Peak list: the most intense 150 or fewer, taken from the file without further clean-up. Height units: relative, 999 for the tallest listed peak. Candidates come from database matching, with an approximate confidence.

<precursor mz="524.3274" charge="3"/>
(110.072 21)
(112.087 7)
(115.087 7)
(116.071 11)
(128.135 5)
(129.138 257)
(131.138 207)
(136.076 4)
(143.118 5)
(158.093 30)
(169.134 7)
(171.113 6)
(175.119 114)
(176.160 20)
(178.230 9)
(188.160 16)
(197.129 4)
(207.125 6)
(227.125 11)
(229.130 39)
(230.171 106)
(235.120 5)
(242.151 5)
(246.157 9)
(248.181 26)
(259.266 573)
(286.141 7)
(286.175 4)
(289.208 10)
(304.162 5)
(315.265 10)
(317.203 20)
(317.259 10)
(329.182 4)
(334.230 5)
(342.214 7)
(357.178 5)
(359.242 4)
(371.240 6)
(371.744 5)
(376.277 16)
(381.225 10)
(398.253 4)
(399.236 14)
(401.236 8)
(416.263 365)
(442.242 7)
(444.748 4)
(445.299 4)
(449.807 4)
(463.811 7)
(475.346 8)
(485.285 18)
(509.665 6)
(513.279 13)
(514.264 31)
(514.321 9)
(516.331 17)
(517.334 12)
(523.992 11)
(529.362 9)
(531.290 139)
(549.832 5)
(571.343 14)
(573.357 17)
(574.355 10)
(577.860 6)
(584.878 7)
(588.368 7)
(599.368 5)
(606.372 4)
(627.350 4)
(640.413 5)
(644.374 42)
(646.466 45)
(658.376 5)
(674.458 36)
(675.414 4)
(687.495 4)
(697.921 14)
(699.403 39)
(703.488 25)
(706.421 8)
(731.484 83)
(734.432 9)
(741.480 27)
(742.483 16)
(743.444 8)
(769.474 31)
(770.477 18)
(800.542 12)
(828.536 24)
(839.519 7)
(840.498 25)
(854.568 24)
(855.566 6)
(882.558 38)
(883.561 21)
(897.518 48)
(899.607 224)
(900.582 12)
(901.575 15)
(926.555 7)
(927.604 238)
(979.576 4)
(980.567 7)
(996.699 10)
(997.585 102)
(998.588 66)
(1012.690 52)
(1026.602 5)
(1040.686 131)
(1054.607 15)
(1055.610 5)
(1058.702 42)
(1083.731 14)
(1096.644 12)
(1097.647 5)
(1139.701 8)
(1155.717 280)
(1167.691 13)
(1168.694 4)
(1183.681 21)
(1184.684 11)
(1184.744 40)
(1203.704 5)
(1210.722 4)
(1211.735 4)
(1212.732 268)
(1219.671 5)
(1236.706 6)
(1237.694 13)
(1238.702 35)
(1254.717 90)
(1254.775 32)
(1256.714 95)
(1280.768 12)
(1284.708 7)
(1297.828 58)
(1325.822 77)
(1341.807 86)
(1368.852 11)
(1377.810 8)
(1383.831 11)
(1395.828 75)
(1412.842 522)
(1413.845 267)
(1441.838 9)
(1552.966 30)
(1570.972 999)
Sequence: (+229.16)-SVDLELPIVK(+229.16)
Est. probability: 80%
Lower-ranked matches: none of these - 20%
Peak assignments: 128.135 is reporter, 129.138 is reporter, 131.138 is reporter, 230.171 is tag ion, 289.208 is a1, 317.203 is b1, 359.242 is y1-NH3, 376.277 is y1, 398.253 is b2-H2O, 416.263 is b2, 475.346 is y2, 513.279 is b3-H2O, 531.290 is b3, 644.374 is b4, 927.604 is y6, 1040.686 is y7, 1096.644 is b8, 1097.647 is b8 13C, 1155.717 is y8, 1254.775 is y9, 1570.972 is prec

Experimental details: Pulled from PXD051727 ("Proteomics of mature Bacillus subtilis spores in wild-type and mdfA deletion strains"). Sample origin: Bacillus subtilis PY79. Sample details: strain: PY79; material: mature spores; extract: high pH reversed-phase peptide fraction; fraction: 5. The digesting enzyme was trypsin. Run on Orbitrap Fusion.